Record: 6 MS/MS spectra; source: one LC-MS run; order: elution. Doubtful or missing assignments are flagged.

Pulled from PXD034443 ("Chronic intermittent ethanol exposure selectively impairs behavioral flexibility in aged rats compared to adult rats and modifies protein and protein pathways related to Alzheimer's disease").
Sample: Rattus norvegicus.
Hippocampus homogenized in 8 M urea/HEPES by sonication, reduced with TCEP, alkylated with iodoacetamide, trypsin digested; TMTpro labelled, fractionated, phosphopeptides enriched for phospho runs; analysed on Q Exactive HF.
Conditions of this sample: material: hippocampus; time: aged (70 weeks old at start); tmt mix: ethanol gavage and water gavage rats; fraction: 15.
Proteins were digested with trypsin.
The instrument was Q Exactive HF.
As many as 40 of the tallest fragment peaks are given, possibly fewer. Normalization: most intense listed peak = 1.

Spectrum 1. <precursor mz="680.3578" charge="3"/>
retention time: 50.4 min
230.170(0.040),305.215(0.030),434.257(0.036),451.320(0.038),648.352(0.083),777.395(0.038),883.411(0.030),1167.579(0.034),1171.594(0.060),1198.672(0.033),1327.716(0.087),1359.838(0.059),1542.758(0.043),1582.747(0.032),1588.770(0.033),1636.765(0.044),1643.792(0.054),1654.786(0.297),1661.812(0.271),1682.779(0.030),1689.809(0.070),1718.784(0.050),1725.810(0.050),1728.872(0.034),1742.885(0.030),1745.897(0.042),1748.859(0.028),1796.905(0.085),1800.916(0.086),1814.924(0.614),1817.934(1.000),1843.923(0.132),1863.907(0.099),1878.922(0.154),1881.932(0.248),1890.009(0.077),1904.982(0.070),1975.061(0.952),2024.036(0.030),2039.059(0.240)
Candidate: not identified

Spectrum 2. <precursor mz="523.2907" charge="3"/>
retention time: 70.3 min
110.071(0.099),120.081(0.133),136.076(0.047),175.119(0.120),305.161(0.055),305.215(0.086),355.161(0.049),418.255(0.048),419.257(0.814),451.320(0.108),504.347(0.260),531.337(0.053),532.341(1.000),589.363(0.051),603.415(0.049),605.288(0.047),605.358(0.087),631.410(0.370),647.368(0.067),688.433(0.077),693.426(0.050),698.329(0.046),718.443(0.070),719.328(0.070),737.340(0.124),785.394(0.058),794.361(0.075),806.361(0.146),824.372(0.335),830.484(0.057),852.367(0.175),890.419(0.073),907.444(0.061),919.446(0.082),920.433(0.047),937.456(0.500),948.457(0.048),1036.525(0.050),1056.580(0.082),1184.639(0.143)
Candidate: (tmtpro)-NIVLSGGST(-h2o)MFR 45%; (tmtpro)-NIVLSGGS(-h2o)TMFR 35%
Localization is not certain.
Annotation (best match): b2 at 532.34, b1 at 419.26, y9 at 937.46, b3 at 631.41, y8 at 824.37, a2 at 504.35, y8-H2O at 806.36, imm F at 120.08, y7 at 737.34, y1 at 175.12, intact tag at 305.22, y9-H2O at 919.45, y7-H2O at 719.33, y2-NH3 at 305.16, y10 at 1036.53, a3 at 603.42, y5-H2O at 605.29, y9-NH3 at 920.43

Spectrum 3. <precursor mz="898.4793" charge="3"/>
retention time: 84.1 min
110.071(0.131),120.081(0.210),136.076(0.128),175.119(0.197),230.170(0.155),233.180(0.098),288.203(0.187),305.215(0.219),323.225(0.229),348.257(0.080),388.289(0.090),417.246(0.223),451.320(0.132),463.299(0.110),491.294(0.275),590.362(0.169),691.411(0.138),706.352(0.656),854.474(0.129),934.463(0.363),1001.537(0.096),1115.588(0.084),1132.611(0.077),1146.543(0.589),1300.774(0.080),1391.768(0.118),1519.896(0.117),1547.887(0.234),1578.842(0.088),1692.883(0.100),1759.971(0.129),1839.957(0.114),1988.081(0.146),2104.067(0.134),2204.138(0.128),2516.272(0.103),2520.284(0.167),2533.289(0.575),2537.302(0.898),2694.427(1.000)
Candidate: (tmtpro)-WVTYFNK(tmtpro)PDIDAW(diox)ELR 90%
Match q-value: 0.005
Protein's organism: Rattus norvegicus
Annotation: y5 at 706.35, y9 at 1146.54, y7 at 934.46, b1 at 491.29, b7 at 1547.89, y3 at 417.25, intact tag at 305.22, imm F at 120.08, y1 at 175.12, y2 at 288.20, b2 at 590.36, b11 at 1988.08, b3 at 691.41, y14 at 2104.07, b4 at 854.47, b9 at 1759.97, imm Y at 136.08, a7 at 1519.90, y12 at 1839.96, a1 at 463.30, y11 at 1692.88, b5 at 1001.54, y10 at 1578.84, b6 at 1115.59

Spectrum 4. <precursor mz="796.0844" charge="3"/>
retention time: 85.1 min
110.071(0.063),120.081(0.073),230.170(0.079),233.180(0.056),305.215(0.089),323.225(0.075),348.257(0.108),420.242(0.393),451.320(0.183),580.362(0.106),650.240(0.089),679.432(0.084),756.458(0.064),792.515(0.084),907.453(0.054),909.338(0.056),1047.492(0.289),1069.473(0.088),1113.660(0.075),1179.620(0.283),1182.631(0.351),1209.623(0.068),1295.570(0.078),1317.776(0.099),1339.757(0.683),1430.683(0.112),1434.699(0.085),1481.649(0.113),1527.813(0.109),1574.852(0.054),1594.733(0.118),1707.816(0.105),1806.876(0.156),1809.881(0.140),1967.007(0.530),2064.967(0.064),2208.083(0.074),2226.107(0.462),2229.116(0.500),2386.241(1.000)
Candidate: (tmtpro)-DPTANEDPEWILVEK(tmtpro) with a sodium ion in place of a proton (+21.982 Da); the site is not settled 90%
Protein's organism: Rattus norvegicus
Annotation: p at 2386.24, y8 at 1339.76, y14 at 1967.01, b1 at 420.24, b7 at 1047.49, y1 at 451.32, b13 at 1806.88, b11 at 1594.73, b10 at 1481.65, y2 at 580.36, b12 at 1707.82, intact tag at 305.22, y4 at 792.52, y3 at 679.43, b9 at 1295.57

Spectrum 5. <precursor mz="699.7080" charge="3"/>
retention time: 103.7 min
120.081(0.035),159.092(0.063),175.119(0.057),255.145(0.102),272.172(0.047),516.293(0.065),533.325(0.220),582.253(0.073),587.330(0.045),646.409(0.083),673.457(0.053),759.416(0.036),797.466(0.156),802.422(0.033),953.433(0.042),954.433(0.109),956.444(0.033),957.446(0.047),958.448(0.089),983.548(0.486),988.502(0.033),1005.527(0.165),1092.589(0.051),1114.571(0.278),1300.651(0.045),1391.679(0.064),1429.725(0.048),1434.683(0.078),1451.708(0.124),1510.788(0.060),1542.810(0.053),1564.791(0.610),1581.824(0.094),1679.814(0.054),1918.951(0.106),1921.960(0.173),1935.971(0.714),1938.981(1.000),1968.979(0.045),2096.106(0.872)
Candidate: (tmtpro)-IDIPSFDWPIAPFPR + a sodium ion in place of a proton (+21.982 Da) (site open) 90%
Protein's organism: Rattus norvegicus
Annotation: y13 at 1564.79, y8 at 983.55, b7 at 1114.57, b2 at 533.33, y7 at 797.47, y12 at 1451.71, y2-NH3 at 255.15, b11 at 1581.82, b3 at 646.41, y12-NH3 at 1434.68, y4 at 516.29, imm W at 159.09, b10 at 1510.79, y1 at 175.12, y14 at 1679.81, y2 at 272.17, y5 at 587.33, b8 at 1300.65, imm F at 120.08

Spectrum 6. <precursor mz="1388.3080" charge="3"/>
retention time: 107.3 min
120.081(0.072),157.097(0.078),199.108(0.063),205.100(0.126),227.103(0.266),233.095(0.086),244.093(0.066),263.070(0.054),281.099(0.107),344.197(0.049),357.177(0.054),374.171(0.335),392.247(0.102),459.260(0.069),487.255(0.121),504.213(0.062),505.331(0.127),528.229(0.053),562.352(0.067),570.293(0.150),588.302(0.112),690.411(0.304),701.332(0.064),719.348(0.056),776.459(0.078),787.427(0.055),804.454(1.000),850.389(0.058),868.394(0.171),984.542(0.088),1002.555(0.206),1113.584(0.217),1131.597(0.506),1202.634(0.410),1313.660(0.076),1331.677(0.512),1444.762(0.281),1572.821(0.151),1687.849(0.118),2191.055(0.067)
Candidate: (tmtpro)-SLGQNPTEAELQDM(ox)INEVDADGNGTIDFPEFLTMM 90%
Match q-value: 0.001
Specificity: one end was not made by the enzyme
Annotation: b5 at 804.45, b10 at 1331.68, b8 at 1131.60, b9 at 1202.63, internal-FPE at 374.17, b4 at 690.41, b11 at 1444.76, internal-PE at 227.10, b8-H2O at 1113.58, b7 at 1002.56, y7 at 868.39, b12 at 1572.82, b2 at 505.33, internal-TM-CO at 205.10, internal-PEFL at 487.26, b13 at 1687.85, internal-PEFLT at 588.30, y2 at 281.10, b1 at 392.25, b7-H2O at 984.54, internal-TM at 233.10, a5 at 776.46, b10-H2O at 1313.66, imm F at 120.08, b3 at 562.35, b17 at 2191.06, internal-QD at 244.09, internal-PT at 199.11, internal-LQDM(ox) at 504.21, y7-H2O at 850.39, internal-PEFLTM at 719.35, b5-NH3 at 787.43, internal-LQD at 357.18, internal-DM(ox) at 263.07, internal-PTEAE at 528.23